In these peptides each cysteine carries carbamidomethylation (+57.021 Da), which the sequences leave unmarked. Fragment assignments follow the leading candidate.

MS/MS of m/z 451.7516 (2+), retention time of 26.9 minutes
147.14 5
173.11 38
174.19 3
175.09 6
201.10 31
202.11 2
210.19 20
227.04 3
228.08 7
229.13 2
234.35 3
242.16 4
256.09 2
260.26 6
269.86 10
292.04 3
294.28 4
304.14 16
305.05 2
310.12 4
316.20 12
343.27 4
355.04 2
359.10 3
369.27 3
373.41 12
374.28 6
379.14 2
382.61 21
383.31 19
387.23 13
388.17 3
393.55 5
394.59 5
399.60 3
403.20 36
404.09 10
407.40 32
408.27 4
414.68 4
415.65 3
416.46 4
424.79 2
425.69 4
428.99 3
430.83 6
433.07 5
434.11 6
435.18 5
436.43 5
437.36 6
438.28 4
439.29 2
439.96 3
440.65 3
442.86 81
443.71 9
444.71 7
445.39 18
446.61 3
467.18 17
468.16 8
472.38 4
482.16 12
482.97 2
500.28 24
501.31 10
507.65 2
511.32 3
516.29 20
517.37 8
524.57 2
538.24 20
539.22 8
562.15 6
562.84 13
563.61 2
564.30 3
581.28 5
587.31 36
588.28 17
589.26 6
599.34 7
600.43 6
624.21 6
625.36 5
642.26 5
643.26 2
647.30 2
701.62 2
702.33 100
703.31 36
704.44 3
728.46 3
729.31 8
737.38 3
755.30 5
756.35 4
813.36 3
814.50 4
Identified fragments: 173.11 [a2], 175.09 [y1], 201.10 [b2], 304.14 [y2], 316.20 [b3], 387.23 [b4], 388.17 [b4 isotope], 403.20 [y3], 404.09 [y3 isotope], 442.86 [parent-H2O 2+], 482.16 [b5-H2O], 482.97 [b5-H2O isotope], 500.28 [b5], 501.31 [b5 isotope], 516.29 [y4], 517.37 [y4 isotope], 581.28 [b6-H2O], 587.31 [y5], 588.28 [y5 isotope], 599.34 [b6], 702.33 [y6], 703.31 [y6 isotope], 728.46 [b7]
ID: SLDALVER - 0.99
PTMs: none
Chemical formula: C38H67N11O14
Monoisotopic mass: 901.4869 Da

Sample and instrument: Derived from Eubacterium limosum. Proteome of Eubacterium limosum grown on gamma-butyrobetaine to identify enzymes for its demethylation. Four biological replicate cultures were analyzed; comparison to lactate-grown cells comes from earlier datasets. Sample details: strain: ATCC 8486; genome: CP019962.1; material: cells; treatment: gamma-butyrobetaine as growth substrate; dose: 50 mM; medium: defined anaerobic low salt medium. Proteolytic enzyme: trypsin. MS used: Orbitrap Fusion. Low-resolution MS/MS; allow 0.5 m/z on fragment masses.